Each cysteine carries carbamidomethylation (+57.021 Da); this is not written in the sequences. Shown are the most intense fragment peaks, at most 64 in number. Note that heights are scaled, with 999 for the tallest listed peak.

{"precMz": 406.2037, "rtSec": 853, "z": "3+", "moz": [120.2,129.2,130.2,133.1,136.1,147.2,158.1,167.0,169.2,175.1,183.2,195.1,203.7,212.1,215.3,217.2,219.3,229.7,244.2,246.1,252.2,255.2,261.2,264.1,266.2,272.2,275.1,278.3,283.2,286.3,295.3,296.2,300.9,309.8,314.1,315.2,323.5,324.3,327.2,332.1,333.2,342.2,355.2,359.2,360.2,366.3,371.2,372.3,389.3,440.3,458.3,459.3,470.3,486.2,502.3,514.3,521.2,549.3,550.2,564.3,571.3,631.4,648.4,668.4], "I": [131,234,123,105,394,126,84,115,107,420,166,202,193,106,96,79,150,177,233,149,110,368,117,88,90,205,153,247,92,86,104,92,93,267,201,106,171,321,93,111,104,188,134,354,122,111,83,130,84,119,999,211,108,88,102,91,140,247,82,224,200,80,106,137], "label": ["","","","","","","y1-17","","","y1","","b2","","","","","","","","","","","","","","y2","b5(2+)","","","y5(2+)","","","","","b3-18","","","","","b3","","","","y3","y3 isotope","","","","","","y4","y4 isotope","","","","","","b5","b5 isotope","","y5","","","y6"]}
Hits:
#1 GHHGCPLVSPR (confident, 99%)
Modified residues: only the fixed ones
Monoisotopic mass: 1215.5931 Da
Explained intensity: 35%
Backbone bonds with an ion: 8 of 10
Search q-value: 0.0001
Source protein: Protein ABHD15 (ABHD15, Q6UXT9)
Protein positions: 195-205
Precursor neutral mass: 1215.589 Da
Order taken from the database: G1-H2, G4-C5

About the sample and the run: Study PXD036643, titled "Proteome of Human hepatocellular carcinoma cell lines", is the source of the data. The sample under study is from Homo sapiens. Experimental condition: run type: fraction series; strain: HCCLM3; material: cultured cells; health: hepatocellular carcinoma; medium: DMEM with 10% fetal bovine serum; extract: whole-cell lysate tryptic peptides, high-pH reversed-phase fractionated; fraction: 3. Peptides were produced with trypsin as the protease. Which instrument and fragmentation? Q Exactive HF and HCD. Low-resolution MS/MS; allow 0.5 m/z on fragment masses.